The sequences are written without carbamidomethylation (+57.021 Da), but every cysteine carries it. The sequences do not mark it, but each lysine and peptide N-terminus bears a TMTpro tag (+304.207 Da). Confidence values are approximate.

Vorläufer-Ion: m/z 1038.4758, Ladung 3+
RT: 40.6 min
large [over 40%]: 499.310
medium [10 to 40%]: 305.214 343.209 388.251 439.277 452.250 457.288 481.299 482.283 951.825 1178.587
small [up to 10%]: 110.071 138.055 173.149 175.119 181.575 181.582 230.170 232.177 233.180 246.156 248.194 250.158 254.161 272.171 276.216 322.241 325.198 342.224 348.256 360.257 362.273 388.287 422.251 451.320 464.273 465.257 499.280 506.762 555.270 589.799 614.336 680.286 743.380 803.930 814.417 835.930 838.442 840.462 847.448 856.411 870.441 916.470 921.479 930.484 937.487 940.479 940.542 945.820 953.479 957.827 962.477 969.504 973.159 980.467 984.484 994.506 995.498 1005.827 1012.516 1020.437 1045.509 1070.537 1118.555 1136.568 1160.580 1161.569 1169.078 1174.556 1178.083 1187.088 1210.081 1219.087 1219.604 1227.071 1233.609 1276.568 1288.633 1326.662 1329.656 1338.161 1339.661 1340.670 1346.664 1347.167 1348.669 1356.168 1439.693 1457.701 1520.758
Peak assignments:
- 175.119: y1+
- 246.156: y2+
- 499.310: y4+
- 250.158: y4++
- 614.336: y5+
- 743.380: y6+
- 814.417: y7+
- 1012.516: y9+
- 506.762: y9++
- 1276.568: y11+
- 452.250: b1+
- 980.467: b6+
- 835.930: b9++
- 481.299: y4-H2O+
- 482.283: y4-NH3+
- 994.506: y9-H2O+
- 995.498: y9-NH3+
- 1178.587: y11-H3PO4+
- 589.799: y11-H3PO4++
- 916.470: b6-CH4SO+
- 1045.509: b7-CH4SO+
- 1174.556: b8-CH4SO+
- 870.441: b10-H3PO4++
- 325.198: PRA internal
- 305.214: whole tag
Possible sequences:
* M(+15.99)PTQSDEEKS(+79.97)PS(+79.97)PTAEDPRAR: 0.98
PTMs: oxidation on M1, phosphorylation on S10 and phosphorylation on S12
Precursor error: -0.5 ppm
Matched intensity: 46%
Cleavages seen: 11 of 20
Protein: Metastasis-associated protein MTA3 (Mta3, Q924K8)
Residues whose order the peaks leave open: P2-D6, E7-K9, P11-S12, P13-T14, P18-R19

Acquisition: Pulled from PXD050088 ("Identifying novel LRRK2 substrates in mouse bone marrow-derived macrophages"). The sample was sourced from Mus musculus. Experimental condition: material: bone marrow-derived macrophages. Digestion protease: trypsin. Fragment spectra were generated by HCD and measured on Orbitrap Eclipse.